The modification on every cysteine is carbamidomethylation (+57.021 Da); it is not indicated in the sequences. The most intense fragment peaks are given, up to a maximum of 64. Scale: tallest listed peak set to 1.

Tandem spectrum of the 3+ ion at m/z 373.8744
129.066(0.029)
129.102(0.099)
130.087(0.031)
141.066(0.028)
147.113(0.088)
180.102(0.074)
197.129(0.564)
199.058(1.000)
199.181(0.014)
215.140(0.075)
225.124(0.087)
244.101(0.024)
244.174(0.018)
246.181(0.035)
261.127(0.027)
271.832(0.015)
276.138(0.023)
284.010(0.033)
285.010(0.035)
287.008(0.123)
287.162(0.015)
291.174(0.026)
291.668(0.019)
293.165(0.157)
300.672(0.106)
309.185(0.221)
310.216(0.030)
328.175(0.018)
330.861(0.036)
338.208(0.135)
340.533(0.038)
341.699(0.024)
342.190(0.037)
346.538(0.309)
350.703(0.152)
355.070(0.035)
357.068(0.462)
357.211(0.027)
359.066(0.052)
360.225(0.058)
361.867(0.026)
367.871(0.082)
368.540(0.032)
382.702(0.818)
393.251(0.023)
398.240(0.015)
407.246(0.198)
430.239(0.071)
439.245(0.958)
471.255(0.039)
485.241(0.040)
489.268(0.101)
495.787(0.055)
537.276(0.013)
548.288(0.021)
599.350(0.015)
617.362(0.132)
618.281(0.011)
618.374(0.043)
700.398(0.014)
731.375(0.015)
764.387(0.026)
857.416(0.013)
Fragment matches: 129.102 = y1-18, 130.087 = y1-17, 147.113 = y1, 215.140 = a2, 225.124 = b2-18, 246.181 = y2, 261.127 = internal-LM[Oxidation], 276.138 = internal-M[Oxidation]K, 293.165 = y7^3, 300.672 = y5-17^2, 309.185 = y5^2, 330.861 = y8^3, 338.208 = b3-18, 350.703 = y6-64^2, 360.225 = y3, 367.871 = parent-18^3, 382.702 = y6^2, 407.246 = y7-64^2, 430.239 = y7-18^2, 439.245 = y7^2, 471.255 = y4-18, 485.241 = b4-18, 489.268 = y4, 495.787 = y8^2, 599.350 = y5-18, 617.362 = y5, 700.398 = y6-64, 857.416 = b7-17
Candidate: ELLM[Oxidation]KENVK
Confidence in the match: 0.99
Molecular formula: C48H86N12O16S
Calculated monoisotopic mass: 1118.6005 Da
Matched intensity: 54%
Bond coverage: 8 of 8
Neutral mass: 1118.601 Da
Residues whose order the peaks leave open: none

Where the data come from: The analysed material came from Homo sapiens. Proteolysis: trypsin. Precursors were fragmented using HCD.